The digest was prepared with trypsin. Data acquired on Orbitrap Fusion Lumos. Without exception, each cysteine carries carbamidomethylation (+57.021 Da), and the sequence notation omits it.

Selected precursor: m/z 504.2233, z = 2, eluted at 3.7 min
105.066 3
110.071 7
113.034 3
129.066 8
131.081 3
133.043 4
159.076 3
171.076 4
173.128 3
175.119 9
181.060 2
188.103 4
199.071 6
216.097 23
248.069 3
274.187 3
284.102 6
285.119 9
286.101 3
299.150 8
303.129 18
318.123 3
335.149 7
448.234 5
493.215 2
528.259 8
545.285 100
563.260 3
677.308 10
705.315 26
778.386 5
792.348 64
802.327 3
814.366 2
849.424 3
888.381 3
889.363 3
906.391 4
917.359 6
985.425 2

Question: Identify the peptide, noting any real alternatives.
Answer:
1. TNSCPLCR	confident

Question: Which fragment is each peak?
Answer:
y1	175.119
y2	335.149
y3	448.234
y4	545.285
y5	705.315
y6	792.348
y7	906.391
b2	216.097
b3	303.129
y2-NH3	318.123
y4-NH3	528.259
y7-H2O	888.381
y7-NH3	889.363
b2-NH3	199.071
b3-H2O	285.119
b3-NH3	286.101
a2	188.103
internal SC	248.069
immonium C(cam)	133.043

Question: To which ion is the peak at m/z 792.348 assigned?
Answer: The peak at m/z 792.348 is y6: the last 6 residues (SCPLCR), charge 1+.

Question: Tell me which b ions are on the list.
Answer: b2 and b3.

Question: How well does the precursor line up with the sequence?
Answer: Since the calculated m/z is 504.2235, the error works out to -0.4 ppm.